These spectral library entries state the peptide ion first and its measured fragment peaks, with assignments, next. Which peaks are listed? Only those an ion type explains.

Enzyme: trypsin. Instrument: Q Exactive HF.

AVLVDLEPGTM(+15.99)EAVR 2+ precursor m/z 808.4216
* (143.118,11) a2
* (171.113,23) b2
* (175.120,5) y1
* (185.165,5) int VL-CO
* (213.160,6) int VL
* (215.103,2) int VD
* (229.120,3) int DL
* (243.135,1) int LE
* (284.197,30) b3
* (300.155,2) int EAV
* (328.187,13) int LVD
* (355.272,2) a4
* (358.162,4) int DLE
* (383.267,3) b4
* (438.718,3) y8^2+
* (441.274,1) int LVDL
* (457.229,2) int VDLE
* (480.281,1) b5-H2O
* (498.289,5) b5
* (583.384,2) a6
* (611.376,2) b6
* (621.306,1) y5
* (722.352,1) y6
* (779.376,4) y7
* (859.401,4) y8-NH3
* (876.424,100) y8
* (987.452,5) y9-H2O
* (1005.468,21) y9
* (1118.552,17) y10
* (1215.554,1) y11-H2O
* (1216.553,2) y11-NH3
* (1233.577,31) y11
* (1332.649,12) y12
* (1445.740,3) y13
Posterior probability: 99%

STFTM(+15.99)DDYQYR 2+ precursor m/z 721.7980
* (120.081,100) Imm-F
* (136.076,47) Imm-Y
* (175.119,42) y1
* (189.087,21) b2
* (318.147,93) b3-H2O
* (338.182,18) y2
* (466.241,15) y3
* (554.225,17) y8^2+
* (629.304,37) y4
* (744.335,28) y5
* (859.357,49) y6
* (942.399,32) y7-CH4SO
* (1006.394,28) y7
* (1043.440,37) y8-CH4SO
Posterior probability: 99%